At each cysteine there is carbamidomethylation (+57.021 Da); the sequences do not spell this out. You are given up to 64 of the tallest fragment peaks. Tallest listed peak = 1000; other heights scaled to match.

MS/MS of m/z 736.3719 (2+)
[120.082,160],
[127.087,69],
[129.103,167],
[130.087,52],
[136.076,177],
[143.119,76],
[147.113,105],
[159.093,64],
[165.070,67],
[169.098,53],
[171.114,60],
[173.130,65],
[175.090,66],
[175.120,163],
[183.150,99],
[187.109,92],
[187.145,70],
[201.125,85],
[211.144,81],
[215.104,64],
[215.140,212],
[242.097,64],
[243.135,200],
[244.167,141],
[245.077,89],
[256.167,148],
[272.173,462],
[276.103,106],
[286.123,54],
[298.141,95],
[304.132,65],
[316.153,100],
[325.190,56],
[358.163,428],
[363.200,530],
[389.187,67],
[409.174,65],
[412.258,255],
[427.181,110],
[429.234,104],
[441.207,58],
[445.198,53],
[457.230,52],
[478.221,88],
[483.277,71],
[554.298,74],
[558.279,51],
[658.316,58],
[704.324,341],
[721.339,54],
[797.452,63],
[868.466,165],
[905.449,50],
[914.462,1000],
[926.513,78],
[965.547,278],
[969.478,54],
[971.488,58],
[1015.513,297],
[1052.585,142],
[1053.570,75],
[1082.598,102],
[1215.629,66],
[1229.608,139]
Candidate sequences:
* IEDVTPIPT(fo)DSTR | 85%
* other | 15%
Monoisotopic mass: 1470.7202 Da
Precursor error: +6.1 ppm
Observed mass: 1470.729 Da
Order not shown by the fragments: I1-E2, P6-I7, P8-D10, S11-T12
Fragment annotation: 175.120 y1 | 363.200 y3 | 704.324 y6 | 914.462 y8 | 1015.513 y9 | 1229.608 y11 | 243.135 b2 | 358.163 b3 | 457.230 b4 | 558.279 b5 | 215.140 a2 | 429.234 a4 | 173.130 internal-VT-28 | 183.150 internal-PI-28 | 187.109 internal-DV-28 | 201.125 internal-VT | 211.144 internal-PI | 215.104 internal-DV | 245.077 internal-ED | 298.141 internal-DVT-18 | 316.153 internal-DVT | 445.198 internal-EDVT

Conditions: Species of origin: Arabidopsis thaliana. Experimental condition: strain: Col-0; genotype: wild type; material: seedlings (cotyledons); treatment: lincomycin; time: 6 days after sowing; extract: soluble protein fraction. Digest: trypsin. The data come from Q Exactive.